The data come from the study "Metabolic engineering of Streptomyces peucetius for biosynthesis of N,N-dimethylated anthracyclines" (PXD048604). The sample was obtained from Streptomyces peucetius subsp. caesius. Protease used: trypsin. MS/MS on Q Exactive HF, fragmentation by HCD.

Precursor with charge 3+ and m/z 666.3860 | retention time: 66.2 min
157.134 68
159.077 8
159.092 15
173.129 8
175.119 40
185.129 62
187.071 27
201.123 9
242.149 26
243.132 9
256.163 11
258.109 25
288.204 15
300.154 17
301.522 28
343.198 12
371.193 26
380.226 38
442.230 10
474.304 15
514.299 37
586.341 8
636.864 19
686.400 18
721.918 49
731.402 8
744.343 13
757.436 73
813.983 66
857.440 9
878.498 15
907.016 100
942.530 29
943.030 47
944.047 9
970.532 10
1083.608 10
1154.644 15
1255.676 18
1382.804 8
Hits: {"LAGELAAVTALLDREVSLR": "99%"}
Intensity explained: 86% | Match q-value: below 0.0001 | Protein match: ATP synthase subunit delta (atpH, A0ABY6IBP6) | Location: 30-48 | Species: Streptomyces peucetius | Precursor neutral mass: 1996.136 Da | Order not fixed by the main ion series: A10-D13, R14-E15, V16-S17
Assignments:
- a2, 157.134
- internal-GE-28, 159.077
- internal-VT-28, 173.129
- y1, 175.119
- b2, 185.129
- internal-GE, 187.071
- internal-VT, 201.123
- b3, 242.149
- internal-EL, 243.132
- internal-LAA, 256.163
- internal-AGE, 258.109
- y2, 288.204
- internal-GEL, 300.154
- a4, 343.198
- b4, 371.193
- y6^2, 380.226
- y4, 474.304
- y10^2, 586.341
- y11^2, 636.864
- y12^2, 686.400
- y13^2, 721.918
- y14^2, 757.436
- y15^2, 813.983
- y7-17, 857.440
- y16^2, 878.498
- y17^2, 907.016
- y18^2, 942.530
- y18^2 13C, 943.030
- y8-17, 970.532
- y9-17, 1083.608
- y10-17, 1154.644